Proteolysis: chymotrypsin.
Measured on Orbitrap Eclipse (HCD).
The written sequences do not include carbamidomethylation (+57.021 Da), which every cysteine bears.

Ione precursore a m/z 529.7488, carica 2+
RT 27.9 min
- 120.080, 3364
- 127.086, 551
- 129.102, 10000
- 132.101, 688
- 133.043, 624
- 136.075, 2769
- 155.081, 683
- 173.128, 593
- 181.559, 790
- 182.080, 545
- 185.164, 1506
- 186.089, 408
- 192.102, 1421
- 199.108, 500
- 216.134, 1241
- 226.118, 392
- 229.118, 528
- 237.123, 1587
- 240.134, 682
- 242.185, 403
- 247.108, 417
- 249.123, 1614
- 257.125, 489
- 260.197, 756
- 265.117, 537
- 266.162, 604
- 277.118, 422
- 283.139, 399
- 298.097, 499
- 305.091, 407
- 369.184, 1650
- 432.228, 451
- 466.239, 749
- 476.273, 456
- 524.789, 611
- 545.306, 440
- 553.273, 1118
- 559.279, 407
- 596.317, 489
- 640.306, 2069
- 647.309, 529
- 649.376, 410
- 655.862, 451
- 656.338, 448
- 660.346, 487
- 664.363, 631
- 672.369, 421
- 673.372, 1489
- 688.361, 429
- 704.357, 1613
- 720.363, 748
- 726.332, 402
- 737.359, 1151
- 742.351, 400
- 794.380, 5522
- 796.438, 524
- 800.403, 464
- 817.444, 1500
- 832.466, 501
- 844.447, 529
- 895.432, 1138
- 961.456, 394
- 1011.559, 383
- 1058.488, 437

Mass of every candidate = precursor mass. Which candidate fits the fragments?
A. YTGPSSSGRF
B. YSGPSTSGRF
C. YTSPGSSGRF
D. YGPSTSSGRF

Candidate A.

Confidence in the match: near certain, 99%
Ions assigned:
y4: 466.239
y5: 553.273
y6: 640.306
y7: 737.359
y7^2: 369.184
y8: 794.380
y9: 895.432
b2: 265.117
b2-H2O: 247.108
a2: 237.123
precursor: 1058.488
imm F: 120.080
imm Y: 136.075